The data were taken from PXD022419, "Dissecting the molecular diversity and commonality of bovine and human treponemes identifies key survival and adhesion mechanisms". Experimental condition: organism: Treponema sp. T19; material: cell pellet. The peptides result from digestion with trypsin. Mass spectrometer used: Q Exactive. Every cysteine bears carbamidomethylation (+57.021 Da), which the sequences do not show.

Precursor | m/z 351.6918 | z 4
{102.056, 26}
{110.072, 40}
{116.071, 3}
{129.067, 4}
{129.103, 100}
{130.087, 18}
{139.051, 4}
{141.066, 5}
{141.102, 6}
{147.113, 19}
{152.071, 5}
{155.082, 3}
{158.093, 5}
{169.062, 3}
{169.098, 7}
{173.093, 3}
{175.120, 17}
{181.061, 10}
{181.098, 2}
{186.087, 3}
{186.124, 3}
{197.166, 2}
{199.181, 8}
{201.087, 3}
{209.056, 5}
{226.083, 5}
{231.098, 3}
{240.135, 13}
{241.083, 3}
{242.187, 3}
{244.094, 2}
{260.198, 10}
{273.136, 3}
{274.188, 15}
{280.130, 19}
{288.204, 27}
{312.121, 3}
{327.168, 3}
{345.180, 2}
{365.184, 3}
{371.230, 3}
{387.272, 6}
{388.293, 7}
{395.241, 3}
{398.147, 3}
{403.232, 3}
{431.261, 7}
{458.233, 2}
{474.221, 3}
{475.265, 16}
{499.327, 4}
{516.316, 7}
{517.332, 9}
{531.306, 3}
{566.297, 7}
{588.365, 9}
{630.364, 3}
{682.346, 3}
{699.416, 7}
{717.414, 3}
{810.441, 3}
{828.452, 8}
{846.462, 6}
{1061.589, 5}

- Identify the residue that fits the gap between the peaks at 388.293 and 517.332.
  The residue mass of glutamate (E) is 129.043, which matches the gap of 129.039.

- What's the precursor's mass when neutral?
  Multiplying (m/z − 1.00728) by 4 gives a neutral mass of 1402.738 Da.

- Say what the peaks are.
  147.113 = y1 +K, 260.198 = y2 +I, 388.293 = y3 +K, 517.332 = y4 +E, 717.414 = y6 +EA, 846.462 = y7 +E, 1061.589 = y9 +SK, 244.094 = b2 +EN, 129.103 = y1-H2O, 130.087 = y1-NH3, 242.187 = y2-H2O, 499.327 = y4-H2O, 828.452 = y7-H2O, 226.083 = b2-H2O, 102.056 = a1, 327.168 = int. SKE-H2O, 345.180 = int. SKE, 371.230 = int. EKI, 474.221 = int. SKEE

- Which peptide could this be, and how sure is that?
  ENVSKEEAEKIK (99%)

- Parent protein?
  Large ribosomal subunit protein bL12 (rplL, A0A0B7GZL7, Treponema phagedenis), residues 105 to 116 (other genes whose proteins hold it: 1).

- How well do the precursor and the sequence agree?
  m/z (calc) = 351.6899; error = +5.5 ppm.

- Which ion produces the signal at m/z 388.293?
  What appears at m/z 388.293 is y3, namely the last 3 residues (KIK), charge 1+.